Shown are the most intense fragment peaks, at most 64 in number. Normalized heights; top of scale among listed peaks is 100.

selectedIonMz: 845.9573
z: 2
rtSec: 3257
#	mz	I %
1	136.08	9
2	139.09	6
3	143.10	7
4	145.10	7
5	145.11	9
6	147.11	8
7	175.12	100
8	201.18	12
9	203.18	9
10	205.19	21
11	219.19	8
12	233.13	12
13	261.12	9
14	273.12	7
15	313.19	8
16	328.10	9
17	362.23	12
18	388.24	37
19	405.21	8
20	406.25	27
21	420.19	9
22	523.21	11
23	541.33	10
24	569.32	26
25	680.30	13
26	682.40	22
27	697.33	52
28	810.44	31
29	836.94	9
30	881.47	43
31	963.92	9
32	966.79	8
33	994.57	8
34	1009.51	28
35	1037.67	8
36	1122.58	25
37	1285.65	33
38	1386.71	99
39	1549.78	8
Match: (+304.21)-TYLQALPYFDR
Certainty: 99%
Mods: an iTRAQ 8-plex tag on the N-terminus
Calculated mass: 1689.9033 Da
Error: -1.9 ppm
Matched intensity: 51%
Backbone bonds with an ion: 5 of 10
Observed mass: 1689.900 Da
Peak assignments: 136.08 [imm Y] | 175.12 [y1] | 273.12 [y2-NH3] | 405.21 [int. YLQ] | 406.25 [b1] | 420.19 [y3-NH3] | 523.21 [int. PYFD] | 541.33 [a2] | 569.32 [b2] | 680.30 [y5-NH3] | 682.40 [b3] | 697.33 [y5] | 836.94 [precursor-H2O²⁺] | 994.57 [b6] | 1009.51 [y8] | 1122.58 [y9] | 1285.65 [y10]

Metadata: The protease here was trypsin. Acquisition was done on Q Exactive.